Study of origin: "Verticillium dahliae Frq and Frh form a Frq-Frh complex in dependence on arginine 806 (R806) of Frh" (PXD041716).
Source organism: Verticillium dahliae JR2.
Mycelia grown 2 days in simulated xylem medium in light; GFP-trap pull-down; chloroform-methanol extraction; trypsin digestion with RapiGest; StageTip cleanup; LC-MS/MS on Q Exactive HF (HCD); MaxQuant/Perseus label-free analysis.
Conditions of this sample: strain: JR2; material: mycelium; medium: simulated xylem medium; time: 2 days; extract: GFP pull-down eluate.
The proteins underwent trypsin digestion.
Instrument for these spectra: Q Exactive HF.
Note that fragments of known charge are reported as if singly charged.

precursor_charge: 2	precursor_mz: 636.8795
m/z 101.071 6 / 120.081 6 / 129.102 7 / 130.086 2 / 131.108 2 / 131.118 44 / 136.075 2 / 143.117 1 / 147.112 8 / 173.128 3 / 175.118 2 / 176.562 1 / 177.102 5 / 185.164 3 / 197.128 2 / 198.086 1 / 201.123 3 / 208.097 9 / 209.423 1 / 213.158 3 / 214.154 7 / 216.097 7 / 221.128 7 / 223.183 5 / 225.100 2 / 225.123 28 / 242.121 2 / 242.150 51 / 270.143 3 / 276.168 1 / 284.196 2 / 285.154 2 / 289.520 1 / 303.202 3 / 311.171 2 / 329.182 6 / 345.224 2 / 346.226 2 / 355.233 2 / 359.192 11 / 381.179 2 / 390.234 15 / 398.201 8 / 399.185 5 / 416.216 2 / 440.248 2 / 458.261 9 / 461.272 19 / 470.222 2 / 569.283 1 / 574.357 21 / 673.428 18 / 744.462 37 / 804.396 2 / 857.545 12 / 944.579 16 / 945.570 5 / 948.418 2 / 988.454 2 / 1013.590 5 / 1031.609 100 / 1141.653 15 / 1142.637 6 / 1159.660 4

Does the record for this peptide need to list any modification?
No modification to report.

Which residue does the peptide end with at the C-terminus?
Lysine, K.

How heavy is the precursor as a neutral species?
1271.744 Da, where the mass equals 2 times (m/z − 1.00728).

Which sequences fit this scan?
IQSSLAVIASGVK
ID confidence: confident
Other contenders: none in contention

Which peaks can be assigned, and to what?
1031.609: y11
242.150: b2
744.462: y8
225.123: b2-NH3
574.357: y6
461.272: y5
673.428: y7
944.579: y10
390.234: y4
1141.653: y12-H2O
857.545: y9
359.192: int. SSLA
147.112: y1
398.201: b4-H2O
216.097: int. QS
129.102: y1-H2O
214.154: a2
329.182: b3
1142.637: y12-NH3
101.071: imm(Q)
399.185: b4-NH3
1013.590: y11-H2O
1159.660: y12
303.202: y3
185.164: int. VI-CO
213.158: int. VI
173.128: int. SL-CO
201.123: int. SL
130.086: y1-NH3
416.216: b4
284.196: int. LAV
355.233: int. AVIA
311.171: b3-H2O
198.086: int. QS-H2O

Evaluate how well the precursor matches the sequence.
theoretical_mz=636.8797; error=-0.4 ppm.